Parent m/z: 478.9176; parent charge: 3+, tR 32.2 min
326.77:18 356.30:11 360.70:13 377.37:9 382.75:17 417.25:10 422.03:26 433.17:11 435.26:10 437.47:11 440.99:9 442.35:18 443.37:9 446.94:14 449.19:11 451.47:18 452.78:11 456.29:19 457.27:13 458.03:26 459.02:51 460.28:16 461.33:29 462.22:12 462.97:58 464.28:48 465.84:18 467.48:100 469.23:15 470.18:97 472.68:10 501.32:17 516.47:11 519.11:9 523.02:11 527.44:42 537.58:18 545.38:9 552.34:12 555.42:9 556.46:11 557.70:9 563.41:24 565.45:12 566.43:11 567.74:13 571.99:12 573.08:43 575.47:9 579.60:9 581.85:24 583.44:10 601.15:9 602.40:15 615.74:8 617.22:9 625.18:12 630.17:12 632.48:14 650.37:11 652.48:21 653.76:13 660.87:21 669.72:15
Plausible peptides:
1. [Carbamidomethyl]-PHPYPALTPEQK | very low
2. PH[Carbamidomethyl]PYPALTPEQK | very low
The peaks do not settle the modification site.
Interpreted peaks (first sequence):
326.77 18 n/a
356.30 11 n/a
360.70 13 n/a
377.37 9 n/a
382.75 17 n/a
417.25 10 n/a
422.03 26 n/a
433.17 11 n/a
435.26 10 n/a
437.47 11 n/a
440.99 9 n/a
442.35 18 y8 2+
443.37 9 n/a
446.94 14 n/a
449.19 11 n/a
451.47 18 n/a
452.78 11 n/a
456.29 19 n/a
457.27 13 n/a
458.03 26 n/a
459.02 51 n/a
460.28 16 n/a
461.33 29 n/a
462.22 12 n/a
462.97 58 n/a
464.28 48 n/a
465.84 18 n/a
467.48 100 n/a
469.23 15 n/a
470.18 97 n/a
472.68 10 n/a
501.32 17 y4
516.47 11 b9 2+
519.11 9 n/a
523.02 11 n/a
527.44 42 n/a
537.58 18 n/a
545.38 9 n/a
552.34 12 b4
555.42 9 n/a
556.46 11 n/a
557.70 9 n/a
563.41 24 n/a
565.45 12 n/a
566.43 11 n/a
567.74 13 n/a
571.99 12 n/a
573.08 43 n/a
575.47 9 n/a
579.60 9 n/a
581.85 24 n/a
583.44 10 n/a
601.15 9 n/a
602.40 15 y5
615.74 8 n/a
617.22 9 n/a
625.18 12 n/a
630.17 12 n/a
632.48 14 n/a
650.37 11 n/a
652.48 21 n/a
653.76 13 n/a
660.87 21 n/a
669.72 15 n/a

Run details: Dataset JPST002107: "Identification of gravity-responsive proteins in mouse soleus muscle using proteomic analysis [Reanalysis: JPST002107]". The sample comes from Mus musculus. Conditions of this sample: strain: C57BL/6J; material: soleus muscle; treatment: hindlimb unloading. The digesting enzyme was trypsin. The spectra were recorded on LTQ Orbitrap Elite. Fragment m/z values are accurate only to about 0.5.